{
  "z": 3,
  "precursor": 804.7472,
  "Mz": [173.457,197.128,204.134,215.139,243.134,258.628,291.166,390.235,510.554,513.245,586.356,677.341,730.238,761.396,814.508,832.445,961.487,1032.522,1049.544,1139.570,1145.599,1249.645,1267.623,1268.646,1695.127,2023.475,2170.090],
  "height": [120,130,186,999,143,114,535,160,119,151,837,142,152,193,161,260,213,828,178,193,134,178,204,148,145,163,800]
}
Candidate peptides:
1) ELSAERPLNEQIAEAEEDKIK: 0.90
Chemical formula: C102H170N28O39; Theoretical neutral mass: 2411.2180 Da; Bond coverage: 7 of 20; Source protein: Secretogranin-3 (SCG3, Q8WXD2); Position in protein: 35-55; Protein's organism: Homo sapiens; Order not shown by the fragments: E1-L2, S3-E10, E16-K21
Identified fragments:
ion	m/z
y6	761.40
y7	832.45
y8	961.49
y9	1032.52
y10	1145.60
y19	2170.09
b2	243.13
b10	1139.57
b11	1267.62
a2	215.14

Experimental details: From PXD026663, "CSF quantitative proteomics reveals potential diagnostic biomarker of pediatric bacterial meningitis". The sample was sourced from Homo sapiens. Conditions of this sample: material: cerebrospinal fluid. Proteins were proteolysed with trypsin. MS instrument: Q Exactive. Note that fragments of known charge are reported as if singly charged.